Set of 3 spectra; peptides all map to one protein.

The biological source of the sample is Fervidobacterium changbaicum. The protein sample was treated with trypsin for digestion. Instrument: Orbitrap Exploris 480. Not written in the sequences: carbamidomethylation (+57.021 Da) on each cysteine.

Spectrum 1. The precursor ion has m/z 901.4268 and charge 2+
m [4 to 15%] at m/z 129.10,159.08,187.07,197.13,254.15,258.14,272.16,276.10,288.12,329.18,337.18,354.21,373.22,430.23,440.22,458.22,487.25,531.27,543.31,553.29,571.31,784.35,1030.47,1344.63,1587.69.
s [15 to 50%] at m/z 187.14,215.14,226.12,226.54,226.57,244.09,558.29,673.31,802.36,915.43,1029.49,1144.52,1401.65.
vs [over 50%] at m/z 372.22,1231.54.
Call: LTGEGLSDNIEDADPQK
Estimated confidence: 99%
Fragment ions: 372.22 = y3, 487.25 = y4, 558.29 = y5, 673.31 = y6, 802.36 = y7, 915.43 = y8, 1029.49 = y9, 1144.52 = y10, 1231.54 = y11, 1344.63 = y12, 1401.65 = y13, 1587.69 = y15, 215.14 = b2, 272.16 = b3, 458.22 = b5, 571.31 = b6, 129.10 = y1-H2O, 258.14 = y2-NH3, 354.21 = y3-H2O, 784.35 = y7-H2O, 197.13 = b2-H2O, 254.15 = b3-H2O, 440.22 = b5-H2O, 553.29 = b6-H2O, 187.14 = a2, 430.23 = a5, 543.31 = a6, 159.08 = TG internal, 187.07 = GE internal, 226.12 = PQ internal, 244.09 = GEG internal, 288.12 = TGE internal

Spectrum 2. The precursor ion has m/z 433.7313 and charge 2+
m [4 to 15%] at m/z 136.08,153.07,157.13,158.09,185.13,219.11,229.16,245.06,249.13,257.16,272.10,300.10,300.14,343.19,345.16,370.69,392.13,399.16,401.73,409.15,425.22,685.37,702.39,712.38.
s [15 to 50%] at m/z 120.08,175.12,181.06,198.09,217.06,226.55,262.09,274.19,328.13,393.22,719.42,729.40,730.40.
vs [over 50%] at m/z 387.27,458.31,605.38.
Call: M[Oxidation]NFALVR
Estimated confidence: 99%
Fragment ions: 175.12 = y1, 274.19 = y2, 387.27 = y3, 458.31 = y4, 605.38 = y5, 719.42 = y6, 262.09 = b2, 409.15 = b3, 158.09 = y1-NH3, 257.16 = y2-NH3, 702.39 = y6-NH3, 198.09 = b2-CH4SO, 245.06 = b2-NH3, 345.16 = b3-CH4SO, 392.13 = b3-NH3, 401.73 = parent-CH4SO 2+, 425.22 = parent-NH3 2+, 157.13 = AL-CO internal, 185.13 = AL internal, 219.11 = FA internal, 120.08 = Imm-F

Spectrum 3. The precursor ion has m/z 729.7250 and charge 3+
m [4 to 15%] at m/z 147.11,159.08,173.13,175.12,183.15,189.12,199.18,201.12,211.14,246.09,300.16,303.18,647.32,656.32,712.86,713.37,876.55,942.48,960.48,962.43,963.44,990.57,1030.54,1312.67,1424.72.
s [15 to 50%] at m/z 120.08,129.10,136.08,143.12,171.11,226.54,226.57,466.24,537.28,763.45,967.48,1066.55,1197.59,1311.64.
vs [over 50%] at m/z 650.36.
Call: GTLGTIHATDVMNLILAYAGR
Estimated confidence: 99%
Fragment ions: 175.12 = y1, 303.18 = y3, 466.24 = y4, 537.28 = y5, 650.36 = y6, 763.45 = y7, 990.57 = y9, 159.08 = b2, 967.48 = b10, 1066.55 = b11, 1197.59 = b12, 1311.64 = b13, 656.32 = b13 2+, 1424.72 = b14, 712.86 = b14 2+, 647.32 = b13-H2O 2+, 143.12 = LG-CO internal, 171.11 = LG internal, 246.09 = MN internal, 136.08 = Imm-Y

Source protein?
Probable 2,3-bisphosphoglycerate-independent phosphoglycerate mutase (apgM, A0ABX5QQ66).

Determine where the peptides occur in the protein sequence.
LTGEGLSDNIEDADPQK (167-183), MNFALVR (222-228), GTLGTIHATDVMNLILAYAGR (377-397).

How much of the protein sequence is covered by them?
That is 45 of 403 residues, so 11%.